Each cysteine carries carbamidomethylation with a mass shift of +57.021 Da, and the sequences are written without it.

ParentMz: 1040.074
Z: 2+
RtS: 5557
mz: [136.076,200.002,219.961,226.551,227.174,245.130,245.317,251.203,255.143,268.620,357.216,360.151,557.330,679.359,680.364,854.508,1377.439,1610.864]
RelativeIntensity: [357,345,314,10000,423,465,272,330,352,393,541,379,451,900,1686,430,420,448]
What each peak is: 557.330 (y5); 854.508 (y8); 227.174 (b2)
Matches:
  IITAAPEIEGVMPSIPELAK (0.60)
Measured neutral mass: 2078.133 Da

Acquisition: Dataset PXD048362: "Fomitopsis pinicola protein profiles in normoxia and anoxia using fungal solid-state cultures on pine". In terms of species, the sample is from Fomitopsis pinicola. The enzyme used for digestion was trypsin. The mass spectrometer used for acquisition was Orbitrap Exploris 480.